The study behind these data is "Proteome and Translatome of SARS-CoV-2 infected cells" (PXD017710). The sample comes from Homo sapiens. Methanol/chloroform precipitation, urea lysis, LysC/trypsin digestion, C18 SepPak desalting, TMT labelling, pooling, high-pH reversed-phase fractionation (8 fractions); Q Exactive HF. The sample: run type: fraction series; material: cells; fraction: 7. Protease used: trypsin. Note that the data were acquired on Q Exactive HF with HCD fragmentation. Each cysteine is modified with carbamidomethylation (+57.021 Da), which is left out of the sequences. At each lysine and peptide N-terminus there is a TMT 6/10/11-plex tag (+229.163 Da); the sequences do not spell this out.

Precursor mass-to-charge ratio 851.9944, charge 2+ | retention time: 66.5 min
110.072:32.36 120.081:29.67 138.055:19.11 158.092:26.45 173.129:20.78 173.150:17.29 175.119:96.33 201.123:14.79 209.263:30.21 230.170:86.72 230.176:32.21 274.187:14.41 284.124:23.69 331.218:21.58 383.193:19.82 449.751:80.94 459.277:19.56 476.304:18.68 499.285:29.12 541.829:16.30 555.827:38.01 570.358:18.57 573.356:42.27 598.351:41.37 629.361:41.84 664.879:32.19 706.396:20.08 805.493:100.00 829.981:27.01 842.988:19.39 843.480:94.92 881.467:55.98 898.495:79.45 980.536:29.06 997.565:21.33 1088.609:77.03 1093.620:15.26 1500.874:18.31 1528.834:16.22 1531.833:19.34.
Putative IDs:
#1 TQRPADVIFATVR 0.99
Mods: only the fixed ones
Calculated monoisotopic mass: 1701.9729 Da
Precursor error: +0.8 ppm
Explained intensity: 79%
Backbone bonds with an ion: 10 of 12
From protein: DNA replication licensing factor MCM7 (MCM7, P33993)
Residues: 654-666
Stretches of unproven order: P4-D6
Fragment matches: 120.081 Imm-F | 158.092 y1-NH3 | 173.129 internal TV-CO | 175.119 y1 | 201.123 internal TV | 230.170 whole tag | 274.187 y2 | 284.124 internal PAD | 331.218 b1 | 383.193 internal PADV | 449.751 b6^2+ | 459.277 b2 | 499.285 b7^2+ | 555.827 b8^2+ | 598.351 b3-NH3 | 629.361 b9^2+ | 664.879 b10^2+ | 706.396 b11-H2O^2+ | 805.493 y7 | 842.988 precursor-H2O^2+ | 843.480 precursor-NH3^2+ | 881.467 b6-NH3 | 898.495 b6 | 980.536 b7-NH3 | 997.565 b7 | 1088.609 y10 | 1093.620 b8-NH3